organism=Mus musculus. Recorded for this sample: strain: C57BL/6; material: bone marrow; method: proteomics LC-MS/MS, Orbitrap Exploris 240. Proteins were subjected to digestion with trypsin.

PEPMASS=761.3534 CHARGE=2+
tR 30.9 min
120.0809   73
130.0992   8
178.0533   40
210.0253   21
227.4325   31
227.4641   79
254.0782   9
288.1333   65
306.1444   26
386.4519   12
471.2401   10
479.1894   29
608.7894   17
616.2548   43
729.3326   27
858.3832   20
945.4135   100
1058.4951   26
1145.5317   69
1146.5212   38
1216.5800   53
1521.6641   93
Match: GTFASLSELHC[+57.0215]D[+57.0215]K
ID confidence: likely
Alternatives: GTFASLSELH[+57.0215]C[+57.0215]DK [unlikely]
The site of the modification is ambiguous.
Fragment ions (top candidate):
120.0809	immonium F
288.1333	b3-H2O
306.1444	b3
479.1894	y3
608.7894	y10²⁺
616.2548	y4
729.3326	y5
858.3832	y6
945.4135	y7
1058.4951	y8
1145.5317	y9
1216.5800	y10